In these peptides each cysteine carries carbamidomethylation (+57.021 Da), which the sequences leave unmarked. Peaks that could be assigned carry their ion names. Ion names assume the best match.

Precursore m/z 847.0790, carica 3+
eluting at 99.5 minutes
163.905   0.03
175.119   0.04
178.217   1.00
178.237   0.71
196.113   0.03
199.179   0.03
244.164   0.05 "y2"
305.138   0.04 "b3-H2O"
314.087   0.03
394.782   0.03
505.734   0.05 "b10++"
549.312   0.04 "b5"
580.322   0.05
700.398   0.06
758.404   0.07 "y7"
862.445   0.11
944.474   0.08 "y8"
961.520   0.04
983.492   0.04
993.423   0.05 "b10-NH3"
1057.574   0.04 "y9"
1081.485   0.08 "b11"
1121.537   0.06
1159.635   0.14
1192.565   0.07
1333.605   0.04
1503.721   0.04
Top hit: QGHLLSGSDDAQICLWDINATPK
ID confidence: 0.90
Modifications: only the fixed ones; Calculated mass: 2538.2173 Da; Bond coverage: 7 of 22; Protein match: Histone-binding protein MSI1 (MSI1, O22467); Position in protein: 191-213; Organism: Arabidopsis thaliana; Neutral mass: 2538.215 Da; Order not shown by the fragments: Q1-L5, S6-D10, Q12-C14, D17-T21, P22-K23

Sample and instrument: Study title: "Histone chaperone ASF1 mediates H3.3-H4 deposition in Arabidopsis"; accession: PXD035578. Sample origin: Arabidopsis thaliana. Experimental condition: strain: Col-0; method: IP-MS, 140 min gradient, Orbitrap. The protein sample was treated with trypsin for digestion. Peptides were fragmented with HCD.